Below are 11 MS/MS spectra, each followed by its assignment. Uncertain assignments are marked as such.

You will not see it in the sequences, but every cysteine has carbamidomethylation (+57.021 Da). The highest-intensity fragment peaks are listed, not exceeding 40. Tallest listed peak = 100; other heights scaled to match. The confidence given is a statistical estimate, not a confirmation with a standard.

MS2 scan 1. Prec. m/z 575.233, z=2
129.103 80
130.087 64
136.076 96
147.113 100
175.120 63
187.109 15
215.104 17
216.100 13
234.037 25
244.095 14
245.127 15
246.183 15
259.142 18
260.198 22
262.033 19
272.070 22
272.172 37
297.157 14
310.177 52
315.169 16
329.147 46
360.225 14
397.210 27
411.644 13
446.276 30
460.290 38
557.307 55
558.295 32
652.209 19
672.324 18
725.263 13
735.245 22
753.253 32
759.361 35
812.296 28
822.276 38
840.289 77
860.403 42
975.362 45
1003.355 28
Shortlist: {"M(+15.99)CT(-18.01)SSSTSYK": "probable"}
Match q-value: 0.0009
Measured neutral mass: 1148.451 Da
Interpreted peaks:
m/z 147.11: y1+
m/z 310.18: y2+
m/z 397.21: y3+
m/z 672.32: y6+
m/z 759.36: y7+
m/z 652.21: b6+
m/z 753.25: b7+
m/z 840.29: b8+
m/z 1003.36: b9+
m/z 129.10: y1-H2O+
m/z 130.09: y1-NH3+
m/z 735.25: b7-H2O+
m/z 822.28: b8-H2O+
m/z 725.26: a7+
m/z 812.30: a8+
m/z 975.36: a9+
m/z 136.08: imm. Y

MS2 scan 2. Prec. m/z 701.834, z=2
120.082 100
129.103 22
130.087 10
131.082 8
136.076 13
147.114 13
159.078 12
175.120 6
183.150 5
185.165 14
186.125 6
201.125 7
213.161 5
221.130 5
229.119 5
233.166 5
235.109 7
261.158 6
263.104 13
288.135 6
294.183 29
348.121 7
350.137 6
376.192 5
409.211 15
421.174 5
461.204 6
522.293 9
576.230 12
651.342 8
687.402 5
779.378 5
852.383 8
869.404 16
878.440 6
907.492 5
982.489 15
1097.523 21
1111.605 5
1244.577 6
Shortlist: {"GTFDLW(+31.99)ELDFK": "probable"}
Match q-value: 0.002
Measured neutral mass: 1401.653 Da
Interpreted peaks:
m/z 147.11: y1+
m/z 294.18: y2+
m/z 409.21: y3+
m/z 522.29: y4+
m/z 651.34: y5+
m/z 869.40: y6+
m/z 982.49: y7+
m/z 1097.52: y8+
m/z 1244.58: y9+
m/z 159.08: b2+
m/z 421.17: b4+
m/z 129.10: y1-H2O+
m/z 130.09: y1-NH3+
m/z 852.38: y6-NH3+
m/z 288.14: b3-H2O+
m/z 131.08: a2+
m/z 201.13: internal-DL-CO
m/z 229.12: internal-DL
m/z 235.11: internal-FD-CO
m/z 263.10: internal-FD
m/z 348.12: internal-W(+31.99)E
m/z 376.19: internal-FDL
m/z 461.20: internal-LW(+31.99)E
m/z 576.23: internal-DLW(+31.99)E
m/z 120.08: imm. F

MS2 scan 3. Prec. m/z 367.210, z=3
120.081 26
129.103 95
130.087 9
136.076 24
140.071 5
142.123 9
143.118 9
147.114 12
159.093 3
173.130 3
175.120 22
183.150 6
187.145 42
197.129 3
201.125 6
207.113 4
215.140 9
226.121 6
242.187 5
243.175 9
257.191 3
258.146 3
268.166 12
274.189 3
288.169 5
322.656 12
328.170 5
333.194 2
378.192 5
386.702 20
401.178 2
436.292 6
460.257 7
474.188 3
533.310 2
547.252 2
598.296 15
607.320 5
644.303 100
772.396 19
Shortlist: {"ITIKPQT(+27.99)DR": "probable"}
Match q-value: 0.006
Measured neutral mass: 1098.608 Da
Interpreted peaks:
m/z 175.12: y1+
m/z 547.25: y4+
m/z 644.30: y5+
m/z 322.66: y5++
m/z 772.40: y6+
m/z 386.70: y6++
m/z 215.14: b2+
m/z 401.18: y3-H2O+
m/z 378.19: y6-NH3++
m/z 197.13: b2-H2O+
m/z 187.15: a2+
m/z 226.12: internal-PQ
m/z 242.19: internal-IK

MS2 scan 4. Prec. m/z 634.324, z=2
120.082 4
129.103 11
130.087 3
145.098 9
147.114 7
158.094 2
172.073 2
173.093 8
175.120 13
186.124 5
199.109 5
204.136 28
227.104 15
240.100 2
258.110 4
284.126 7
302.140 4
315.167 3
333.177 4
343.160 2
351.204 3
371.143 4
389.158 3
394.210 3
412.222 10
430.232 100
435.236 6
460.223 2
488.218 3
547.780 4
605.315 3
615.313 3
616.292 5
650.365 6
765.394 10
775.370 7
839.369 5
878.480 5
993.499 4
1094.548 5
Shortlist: {"TATDIDSKPYR picked at isotope +1": "confident"}
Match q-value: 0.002
Measured neutral mass: 1266.633 Da (M+1 peak)
Interpreted peaks:
m/z 175.12: y1+
m/z 435.24: y3+
m/z 650.37: y5+
m/z 765.39: y6+
m/z 878.48: y7+
m/z 993.50: y8+
m/z 1094.55: y9+
m/z 547.78: y9++
m/z 173.09: b2+
m/z 158.09: y1-NH3+
m/z 145.10: a2+

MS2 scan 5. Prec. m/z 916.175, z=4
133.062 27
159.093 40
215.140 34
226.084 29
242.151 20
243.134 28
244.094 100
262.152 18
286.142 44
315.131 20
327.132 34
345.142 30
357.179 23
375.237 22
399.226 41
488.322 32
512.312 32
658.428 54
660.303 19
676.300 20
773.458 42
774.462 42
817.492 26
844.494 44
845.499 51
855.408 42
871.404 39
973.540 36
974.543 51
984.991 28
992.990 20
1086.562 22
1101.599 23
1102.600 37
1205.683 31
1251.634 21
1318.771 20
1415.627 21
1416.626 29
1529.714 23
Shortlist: {"DQTMALINEACENWGFFEIVNHGLPHDLM(+15.99)DK picked at isotope +1": "unlikely", "DQTM(+15.99)ALINEACENWGFFEIVNHGLPHDLMDK picked at isotope +1": "unlikely", "DQTMALINEACENW(+15.99)GFFEIVNHGLPHDLMDK picked at isotope +1": "unlikely"}
Same sequence; the site is what is uncertain.
Measured neutral mass: 3660.671 Da (M+1 peak)
Interpreted peaks (top candidate):
m/z 871.40: y7+
m/z 992.99: y17++
m/z 244.09: b2+
m/z 345.14: b3+
m/z 660.30: b6+
m/z 226.08: b2-H2O+
m/z 327.13: b3-H2O+
m/z 315.13: internal-NEA
m/z 357.18: internal-INE
m/z 159.09: imm. W

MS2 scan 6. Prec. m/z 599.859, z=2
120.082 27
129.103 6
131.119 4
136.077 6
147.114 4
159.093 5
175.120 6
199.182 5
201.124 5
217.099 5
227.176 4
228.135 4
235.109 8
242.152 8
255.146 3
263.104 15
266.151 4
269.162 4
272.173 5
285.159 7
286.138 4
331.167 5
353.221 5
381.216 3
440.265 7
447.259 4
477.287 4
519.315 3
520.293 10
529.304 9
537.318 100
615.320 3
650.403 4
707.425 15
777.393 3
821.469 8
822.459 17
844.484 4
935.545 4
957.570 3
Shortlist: {"LQITTLPN(+0.98)GLK": "possible"}
Measured neutral mass: 1197.703 Da
Interpreted peaks:
m/z 147.11: y1+
m/z 529.30: y5+
m/z 844.48: y8+
m/z 957.57: y9+
m/z 242.15: b2+
m/z 129.10: y1-H2O+

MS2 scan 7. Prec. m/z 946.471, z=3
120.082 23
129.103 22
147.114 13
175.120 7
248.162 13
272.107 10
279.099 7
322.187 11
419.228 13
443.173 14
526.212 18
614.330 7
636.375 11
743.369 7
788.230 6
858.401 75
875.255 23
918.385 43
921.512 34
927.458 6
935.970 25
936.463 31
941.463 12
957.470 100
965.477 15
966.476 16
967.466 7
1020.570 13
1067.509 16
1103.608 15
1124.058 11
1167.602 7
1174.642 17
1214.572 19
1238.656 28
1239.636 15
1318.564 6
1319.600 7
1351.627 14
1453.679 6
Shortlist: {"KAFNEFLDPLAHTHFTTEGEVEFR picked at isotope +2": "probable"}
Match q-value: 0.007
Measured neutral mass: 2836.391 Da (M+2 peak)
Interpreted peaks:
m/z 175.12: y1+
m/z 322.19: y2+
m/z 1067.51: y9+
m/z 1214.57: y10+
m/z 1351.63: y11+
m/z 935.97: y16++
m/z 965.48: b8+
m/z 927.46: y16-NH3++
m/z 120.08: imm. F
m/z 966.48: b8+ iso1

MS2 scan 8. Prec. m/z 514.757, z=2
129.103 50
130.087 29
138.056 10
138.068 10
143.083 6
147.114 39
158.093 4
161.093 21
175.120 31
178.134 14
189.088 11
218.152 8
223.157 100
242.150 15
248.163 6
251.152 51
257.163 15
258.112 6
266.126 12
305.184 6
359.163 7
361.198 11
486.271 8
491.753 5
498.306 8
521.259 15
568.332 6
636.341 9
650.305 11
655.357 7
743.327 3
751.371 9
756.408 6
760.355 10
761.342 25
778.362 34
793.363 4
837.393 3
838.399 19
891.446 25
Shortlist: {"HIQETS(+27.99)GTK": "likely", "HIQET(+27.99)SGTK": "unlikely"}
Same sequence; the site is what is uncertain.
Taxon: Arabidopsis thaliana
Measured neutral mass: 1027.499 Da
Interpreted peaks (top candidate):
m/z 147.11: y1+
m/z 248.16: y2+
m/z 305.18: y3+
m/z 521.26: y5+
m/z 650.31: y6+
m/z 778.36: y7+
m/z 891.45: y8+
m/z 251.15: b2+
m/z 129.10: y1-H2O+
m/z 130.09: y1-NH3+
m/z 760.36: y7-H2O+
m/z 761.34: y7-NH3+
m/z 361.20: b3-H2O+
m/z 223.16: a2+
m/z 242.15: internal-IQ
m/z 258.11: internal-QE

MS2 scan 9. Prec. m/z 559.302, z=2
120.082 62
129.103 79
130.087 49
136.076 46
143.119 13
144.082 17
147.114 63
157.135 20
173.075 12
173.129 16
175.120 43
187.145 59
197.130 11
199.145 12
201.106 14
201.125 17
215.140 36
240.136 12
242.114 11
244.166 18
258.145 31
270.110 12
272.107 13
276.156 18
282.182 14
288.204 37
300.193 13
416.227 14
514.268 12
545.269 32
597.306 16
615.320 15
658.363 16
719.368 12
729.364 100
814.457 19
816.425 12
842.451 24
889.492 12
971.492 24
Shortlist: no peptide assigned
Measured neutral mass: 1116.589 Da

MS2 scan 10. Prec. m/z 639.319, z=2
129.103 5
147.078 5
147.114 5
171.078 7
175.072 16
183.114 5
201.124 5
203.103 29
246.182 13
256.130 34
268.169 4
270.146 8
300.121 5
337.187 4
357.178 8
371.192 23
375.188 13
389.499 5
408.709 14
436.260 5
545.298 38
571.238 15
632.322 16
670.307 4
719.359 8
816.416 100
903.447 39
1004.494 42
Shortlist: {"SSVTSPSSPSDVK": "confident"}
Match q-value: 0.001
Measured neutral mass: 1276.623 Da
Interpreted peaks:
m/z 147.11: y1+
m/z 246.18: y2+
m/z 545.30: y5+
m/z 632.32: y6+
m/z 719.36: y7+
m/z 816.42: y8+
m/z 408.71: y8++
m/z 903.45: y9+
m/z 1004.49: y10+
m/z 175.07: b2+
m/z 375.19: b4+
m/z 129.10: y1-H2O+
m/z 256.13: b3-H2O+
m/z 357.18: b4-H2O+
m/z 147.08: a2+
m/z 183.11: internal-VT-H2O
m/z 201.12: internal-VT
m/z 300.12: internal-PSD
m/z 571.24: internal-PSSPSD

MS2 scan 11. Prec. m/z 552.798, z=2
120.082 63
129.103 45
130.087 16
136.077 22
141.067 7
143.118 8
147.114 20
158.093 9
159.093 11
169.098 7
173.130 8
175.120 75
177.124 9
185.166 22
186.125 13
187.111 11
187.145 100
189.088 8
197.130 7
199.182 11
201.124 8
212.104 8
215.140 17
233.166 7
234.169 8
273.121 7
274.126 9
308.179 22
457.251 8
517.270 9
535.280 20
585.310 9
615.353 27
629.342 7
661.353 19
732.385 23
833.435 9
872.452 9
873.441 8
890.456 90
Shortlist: {"TIGTAGCGLVR": "confident"}
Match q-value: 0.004
Taxon: Arabidopsis thaliana
Measured neutral mass: 1103.581 Da
Interpreted peaks:
m/z 175.12: y1+
m/z 661.35: y6+
m/z 732.39: y7+
m/z 833.44: y8+
m/z 890.46: y9+
m/z 215.14: b2+
m/z 158.09: y1-NH3+
m/z 872.45: y9-H2O+
m/z 197.13: b2-H2O+
m/z 187.15: a2+

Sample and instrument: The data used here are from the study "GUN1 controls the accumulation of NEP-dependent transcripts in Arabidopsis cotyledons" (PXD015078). Sampled organism(s): Arabidopsis thaliana. Digest: trypsin. Data acquired on Q Exactive.